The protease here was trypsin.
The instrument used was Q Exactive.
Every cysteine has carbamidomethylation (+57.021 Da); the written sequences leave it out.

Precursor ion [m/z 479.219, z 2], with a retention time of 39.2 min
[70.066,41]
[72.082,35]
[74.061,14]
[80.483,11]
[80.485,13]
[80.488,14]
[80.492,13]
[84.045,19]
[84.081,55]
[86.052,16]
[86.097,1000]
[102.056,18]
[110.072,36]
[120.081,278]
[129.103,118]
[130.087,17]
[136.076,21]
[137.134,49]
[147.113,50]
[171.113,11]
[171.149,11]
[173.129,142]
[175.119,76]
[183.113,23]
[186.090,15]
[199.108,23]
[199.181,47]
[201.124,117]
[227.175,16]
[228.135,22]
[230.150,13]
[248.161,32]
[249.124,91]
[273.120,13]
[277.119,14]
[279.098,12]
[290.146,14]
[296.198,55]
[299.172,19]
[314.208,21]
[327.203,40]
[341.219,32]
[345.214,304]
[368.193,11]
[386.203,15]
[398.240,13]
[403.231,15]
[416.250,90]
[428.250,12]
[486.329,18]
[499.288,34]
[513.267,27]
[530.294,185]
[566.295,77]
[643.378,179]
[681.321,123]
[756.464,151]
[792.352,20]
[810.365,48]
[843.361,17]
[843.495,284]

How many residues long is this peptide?
7 amino acid residues.

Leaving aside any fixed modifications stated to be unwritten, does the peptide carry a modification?
No, none to report.

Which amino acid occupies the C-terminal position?
The residue is arginine (R).

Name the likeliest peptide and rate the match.
  FEDYIDR, 99%

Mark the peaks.
y1: 175.119
y2: 290.146
y3: 403.231
y4: 566.295
y5: 681.321
y6: 810.365
b2: 277.119
y2-17: 273.120
y3-17: 386.203
y6-18: 792.352
a2: 249.124
internal DY: 279.098
E-18 immonium: 84.045
L/I immonium: 86.097
E immonium: 102.056
F immonium: 120.081
Y immonium: 136.076
Likely also present: ISLINAPTK, charge 2, m/z 478.79; its peaks: y1 147.113, b2 201.124, y2 248.161, b3 314.208, y3 345.214, y4 416.250, y5 530.294, y6 643.378, y7 756.464, y8 843.495